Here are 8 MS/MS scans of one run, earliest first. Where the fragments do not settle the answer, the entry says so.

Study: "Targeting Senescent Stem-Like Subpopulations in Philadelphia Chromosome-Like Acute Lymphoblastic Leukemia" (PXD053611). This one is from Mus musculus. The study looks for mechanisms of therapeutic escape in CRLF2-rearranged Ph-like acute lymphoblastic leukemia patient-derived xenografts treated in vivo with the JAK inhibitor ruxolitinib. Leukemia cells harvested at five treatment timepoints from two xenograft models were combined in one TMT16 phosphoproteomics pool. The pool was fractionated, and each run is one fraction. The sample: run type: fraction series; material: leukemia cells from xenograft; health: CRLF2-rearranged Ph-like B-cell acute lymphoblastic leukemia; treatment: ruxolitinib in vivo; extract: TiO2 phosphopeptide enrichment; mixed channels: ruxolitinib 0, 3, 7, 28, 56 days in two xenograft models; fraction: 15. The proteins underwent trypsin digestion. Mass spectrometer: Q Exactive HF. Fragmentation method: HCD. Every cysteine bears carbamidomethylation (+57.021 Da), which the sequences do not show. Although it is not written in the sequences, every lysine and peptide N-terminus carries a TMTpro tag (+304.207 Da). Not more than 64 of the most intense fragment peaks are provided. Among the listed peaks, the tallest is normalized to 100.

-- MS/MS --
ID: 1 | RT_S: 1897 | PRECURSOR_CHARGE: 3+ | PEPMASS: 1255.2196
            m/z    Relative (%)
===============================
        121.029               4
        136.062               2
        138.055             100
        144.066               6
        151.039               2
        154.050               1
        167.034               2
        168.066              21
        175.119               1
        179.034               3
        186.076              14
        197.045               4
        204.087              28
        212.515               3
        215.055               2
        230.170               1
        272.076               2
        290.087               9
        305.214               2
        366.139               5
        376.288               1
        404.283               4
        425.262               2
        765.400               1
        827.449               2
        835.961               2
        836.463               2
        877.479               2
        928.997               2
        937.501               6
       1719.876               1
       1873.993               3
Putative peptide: VVNSTTGPGEHLR plus an N-glycan near 2093 Da; its composition is open - high, 90%
Ion assignments: 138.06 -> HexNAc fragment, 144.07 -> HexNAc fragment, 168.07 -> HexNAc-2H2O, 175.12 -> y1, 186.08 -> HexNAc-H2O, 204.09 -> HexNAc, 305.21 -> cleaved tag, 366.14 -> HexHexNAc, 376.29 -> a1, 404.28 -> b1, 425.26 -> y3, 765.40 -> y7, 835.96 -> Y0 2+, 836.46 -> Y0 2+ iso1, 937.50 -> Y1 2+, 1873.99 -> Y1

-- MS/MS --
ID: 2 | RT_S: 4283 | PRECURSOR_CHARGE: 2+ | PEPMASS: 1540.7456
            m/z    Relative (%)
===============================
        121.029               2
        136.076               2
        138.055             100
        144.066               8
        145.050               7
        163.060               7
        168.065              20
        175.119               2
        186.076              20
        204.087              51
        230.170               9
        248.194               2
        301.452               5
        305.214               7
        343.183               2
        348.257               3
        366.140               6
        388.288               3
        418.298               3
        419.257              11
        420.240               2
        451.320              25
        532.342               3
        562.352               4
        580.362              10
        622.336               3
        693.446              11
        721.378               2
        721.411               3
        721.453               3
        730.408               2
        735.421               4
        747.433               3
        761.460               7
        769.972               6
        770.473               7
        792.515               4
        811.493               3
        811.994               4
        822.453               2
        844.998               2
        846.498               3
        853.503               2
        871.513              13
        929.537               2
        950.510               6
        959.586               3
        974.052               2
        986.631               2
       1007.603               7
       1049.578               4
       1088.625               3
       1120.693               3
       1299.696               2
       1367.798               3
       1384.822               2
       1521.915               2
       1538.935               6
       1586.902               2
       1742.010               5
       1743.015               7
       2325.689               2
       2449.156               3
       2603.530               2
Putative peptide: N(+1540.53)ISQVLEK via the M+1 peak - high, 90%
Share of listed intensity explained: 75% | Backbone bonds with an ion: 6 of 7 | From protein: Disintegrin and metalloproteinase domain-containing protein 10 (Adam10, O35598) | Position in protein: 440-447
Ion assignments: 138.06 -> HexNAc fragment, 144.07 -> HexNAc fragment, 168.07 -> HexNAc-2H2O, 186.08 -> HexNAc-H2O, 204.09 -> HexNAc, 305.21 -> cleaved tag, 366.14 -> HexHexNAc, 419.26 -> b1, 451.32 -> y1, 532.34 -> b2, 562.35 -> y2-H2O, 580.36 -> y2, 693.45 -> y3, 730.41 -> b4-NH3, 747.43 -> b4, 769.97 -> Y0 2+, 770.47 -> Y0 2+ iso1, 792.52 -> y4, 846.50 -> b5, 871.51 -> Y1 2+, 959.59 -> b6, 1007.60 -> y6, 1088.63 -> b7, 1120.69 -> y7, 1538.94 -> Y0, 1742.01 -> Y1, 1743.02 -> Y1 iso1

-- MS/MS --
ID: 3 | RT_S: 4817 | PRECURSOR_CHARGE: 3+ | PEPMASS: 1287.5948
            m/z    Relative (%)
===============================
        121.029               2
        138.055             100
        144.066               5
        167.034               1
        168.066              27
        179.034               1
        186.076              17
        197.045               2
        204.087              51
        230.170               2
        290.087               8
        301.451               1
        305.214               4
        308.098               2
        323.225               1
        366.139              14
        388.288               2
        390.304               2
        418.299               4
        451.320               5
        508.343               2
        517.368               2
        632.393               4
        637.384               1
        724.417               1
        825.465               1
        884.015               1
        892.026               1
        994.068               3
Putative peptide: none found

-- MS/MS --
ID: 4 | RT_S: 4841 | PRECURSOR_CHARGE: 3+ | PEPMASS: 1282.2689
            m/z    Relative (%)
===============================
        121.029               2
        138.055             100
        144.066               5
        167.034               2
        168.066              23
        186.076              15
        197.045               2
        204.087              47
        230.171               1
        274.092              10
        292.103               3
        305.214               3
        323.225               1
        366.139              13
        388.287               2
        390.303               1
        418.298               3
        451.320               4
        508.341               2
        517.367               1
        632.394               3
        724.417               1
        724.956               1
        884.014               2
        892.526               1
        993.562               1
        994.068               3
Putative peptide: no reliable match

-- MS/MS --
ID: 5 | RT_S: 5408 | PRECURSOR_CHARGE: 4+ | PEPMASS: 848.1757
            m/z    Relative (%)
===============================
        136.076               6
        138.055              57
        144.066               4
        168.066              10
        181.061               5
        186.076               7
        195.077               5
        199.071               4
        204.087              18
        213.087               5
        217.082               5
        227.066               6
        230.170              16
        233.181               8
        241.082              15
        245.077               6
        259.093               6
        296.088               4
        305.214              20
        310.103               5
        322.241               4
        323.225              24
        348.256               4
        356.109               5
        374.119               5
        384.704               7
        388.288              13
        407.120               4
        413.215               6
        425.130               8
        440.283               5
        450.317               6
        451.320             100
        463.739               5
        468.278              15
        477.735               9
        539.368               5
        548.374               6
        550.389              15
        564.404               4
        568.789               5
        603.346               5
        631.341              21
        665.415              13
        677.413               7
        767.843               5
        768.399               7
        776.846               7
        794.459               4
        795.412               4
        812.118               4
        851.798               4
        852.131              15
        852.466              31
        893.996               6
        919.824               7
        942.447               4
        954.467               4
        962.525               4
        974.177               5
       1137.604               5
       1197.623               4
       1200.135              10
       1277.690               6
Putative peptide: YYHGELSYLN(+1038.38)VTRK - high, 90%
Share of listed intensity explained: 56% | Backbone bonds with an ion: 6 of 13
Ion assignments: 136.08 -> imm. Y, 138.06 -> HexNAc fragment, 144.07 -> HexNAc fragment, 168.07 -> HexNAc-2H2O, 186.08 -> HexNAc-H2O, 204.09 -> HexNAc, 305.21 -> cleaved tag, 384.70 -> b3 2+, 413.22 -> b4 2+, 440.28 -> a1, 451.32 -> y1, 468.28 -> b1, 477.74 -> b5 2+, 568.79 -> b7-H2O 2+, 603.35 -> a2, 631.34 -> b2, 768.40 -> b3, 852.13 -> Y1 3+, 852.47 -> y12-NH3 2+, 919.82 -> Y2 3+, 954.47 -> b5, 1277.69 -> Y1 2+

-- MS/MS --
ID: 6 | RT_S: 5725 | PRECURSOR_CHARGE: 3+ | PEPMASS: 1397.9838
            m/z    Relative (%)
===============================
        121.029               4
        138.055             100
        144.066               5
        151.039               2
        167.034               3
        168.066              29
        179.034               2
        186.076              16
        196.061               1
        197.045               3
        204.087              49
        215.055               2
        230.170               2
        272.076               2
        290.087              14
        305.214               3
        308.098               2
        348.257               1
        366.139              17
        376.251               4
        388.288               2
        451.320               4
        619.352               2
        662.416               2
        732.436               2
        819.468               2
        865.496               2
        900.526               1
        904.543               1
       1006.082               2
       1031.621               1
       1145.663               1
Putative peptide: no peptide assigned

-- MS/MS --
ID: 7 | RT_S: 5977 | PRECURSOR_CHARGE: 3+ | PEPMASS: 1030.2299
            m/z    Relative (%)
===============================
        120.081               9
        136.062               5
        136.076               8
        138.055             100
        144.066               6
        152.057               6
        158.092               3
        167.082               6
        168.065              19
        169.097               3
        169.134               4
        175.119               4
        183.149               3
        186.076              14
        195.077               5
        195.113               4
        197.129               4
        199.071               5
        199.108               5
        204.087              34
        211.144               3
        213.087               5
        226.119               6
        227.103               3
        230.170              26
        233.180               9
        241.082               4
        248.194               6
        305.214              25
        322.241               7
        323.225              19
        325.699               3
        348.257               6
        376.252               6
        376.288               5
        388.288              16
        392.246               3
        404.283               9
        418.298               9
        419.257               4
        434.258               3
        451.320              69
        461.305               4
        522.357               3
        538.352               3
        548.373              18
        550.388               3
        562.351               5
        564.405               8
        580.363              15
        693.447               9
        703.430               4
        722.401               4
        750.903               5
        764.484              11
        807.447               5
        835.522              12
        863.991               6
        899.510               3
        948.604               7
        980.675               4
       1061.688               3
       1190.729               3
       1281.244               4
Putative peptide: not identified

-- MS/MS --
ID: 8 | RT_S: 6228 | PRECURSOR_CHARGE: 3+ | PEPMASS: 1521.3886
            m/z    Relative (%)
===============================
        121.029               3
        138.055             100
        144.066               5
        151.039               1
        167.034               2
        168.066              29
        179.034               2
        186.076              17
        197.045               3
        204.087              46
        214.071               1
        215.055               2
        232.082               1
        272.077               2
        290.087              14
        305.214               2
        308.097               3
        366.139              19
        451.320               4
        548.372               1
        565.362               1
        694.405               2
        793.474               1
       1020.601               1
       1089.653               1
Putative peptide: unknown